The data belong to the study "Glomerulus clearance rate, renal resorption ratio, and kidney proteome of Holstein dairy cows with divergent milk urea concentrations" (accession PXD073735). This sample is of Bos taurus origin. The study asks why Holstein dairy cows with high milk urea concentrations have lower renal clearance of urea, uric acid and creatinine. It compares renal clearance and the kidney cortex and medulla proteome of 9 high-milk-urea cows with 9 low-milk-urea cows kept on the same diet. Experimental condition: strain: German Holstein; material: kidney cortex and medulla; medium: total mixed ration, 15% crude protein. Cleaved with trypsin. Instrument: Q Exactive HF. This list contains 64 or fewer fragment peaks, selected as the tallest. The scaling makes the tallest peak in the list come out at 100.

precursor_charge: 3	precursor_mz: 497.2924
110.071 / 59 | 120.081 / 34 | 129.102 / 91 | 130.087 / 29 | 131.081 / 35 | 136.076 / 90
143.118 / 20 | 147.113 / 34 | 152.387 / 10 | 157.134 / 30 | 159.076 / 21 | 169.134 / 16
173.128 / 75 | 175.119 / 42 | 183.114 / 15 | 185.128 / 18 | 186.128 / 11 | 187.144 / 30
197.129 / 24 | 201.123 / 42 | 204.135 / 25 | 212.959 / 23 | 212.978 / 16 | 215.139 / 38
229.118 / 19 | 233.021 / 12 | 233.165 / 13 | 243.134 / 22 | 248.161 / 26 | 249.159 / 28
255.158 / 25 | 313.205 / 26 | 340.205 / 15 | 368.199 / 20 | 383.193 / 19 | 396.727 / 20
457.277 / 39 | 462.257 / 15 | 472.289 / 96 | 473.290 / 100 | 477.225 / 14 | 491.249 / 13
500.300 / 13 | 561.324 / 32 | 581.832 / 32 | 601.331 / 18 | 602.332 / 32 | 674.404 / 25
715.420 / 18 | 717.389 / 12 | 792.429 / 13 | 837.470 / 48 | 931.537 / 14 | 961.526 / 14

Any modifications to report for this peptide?
Modifications to report: none.

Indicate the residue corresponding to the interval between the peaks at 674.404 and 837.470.
The separation is 163.066, consistent with tyrosine (Y) at residue mass 163.063.

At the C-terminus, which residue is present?
K, that is, lysine.

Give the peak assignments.
147.113 [y1 +K], 248.161 [y2 +T], 462.257 [y4 +DV], 561.324 [y5 +V], 674.404 [y6 +I], 837.470 [y7 +Y], 201.123 [b2 +TV], 457.277 [b4 +KQ], 129.102 [y1-H2O], 130.087 [y1-NH3], 183.114 [b2-H2O], 173.128 [a2], 491.249 [int YIVD], 136.076 [Imm-Y]

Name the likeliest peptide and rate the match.
TVKQPVYIVDVTK (almost certain)

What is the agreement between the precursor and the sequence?
m/z calculated: 497.2923. Resulting error: +0.1 ppm.

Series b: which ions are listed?
b2 and b4.

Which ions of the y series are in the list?
y1, y2, y4, y5, y6 and y7.